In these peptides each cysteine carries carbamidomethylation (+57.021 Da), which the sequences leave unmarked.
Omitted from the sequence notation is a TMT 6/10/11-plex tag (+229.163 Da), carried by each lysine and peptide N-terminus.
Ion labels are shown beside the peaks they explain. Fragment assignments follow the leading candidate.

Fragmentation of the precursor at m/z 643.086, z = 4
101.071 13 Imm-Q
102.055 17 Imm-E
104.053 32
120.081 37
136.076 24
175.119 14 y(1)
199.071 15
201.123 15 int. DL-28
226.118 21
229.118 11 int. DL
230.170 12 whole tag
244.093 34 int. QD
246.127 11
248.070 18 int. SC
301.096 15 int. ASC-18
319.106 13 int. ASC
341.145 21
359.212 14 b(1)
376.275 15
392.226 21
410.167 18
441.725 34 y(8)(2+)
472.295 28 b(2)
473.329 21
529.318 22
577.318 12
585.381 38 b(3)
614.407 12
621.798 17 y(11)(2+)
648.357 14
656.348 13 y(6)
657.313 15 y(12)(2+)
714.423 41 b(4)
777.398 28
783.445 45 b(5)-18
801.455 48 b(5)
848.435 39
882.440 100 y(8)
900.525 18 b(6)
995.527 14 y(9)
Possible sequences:
1. ELIESVQDLASCLPETHSGVR: firm, 99%
Modified residues: only the fixed ones
Molecular formula: C106[13C]4H182N29[15N]O38S
Theoretical neutral mass: 2568.3057 Da
Share of listed intensity explained: 62%
Protein's organism: Oceanidesulfovibrio marinus
Precursor neutral mass: 2568.315 Da
Residues the ladder does not order: Q7-L9, S11-C12, P14-E15, T16-V20

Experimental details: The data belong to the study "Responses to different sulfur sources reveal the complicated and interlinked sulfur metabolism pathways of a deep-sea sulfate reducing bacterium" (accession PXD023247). The sample analysed here came from Oceanidesulfovibrio marinus. The sample: run type: fraction series; strain: CS1; material: cells. The peptides come from proteins digested with trypsin. Mass spectrometer Q Exactive Plus, fragmentation HCD.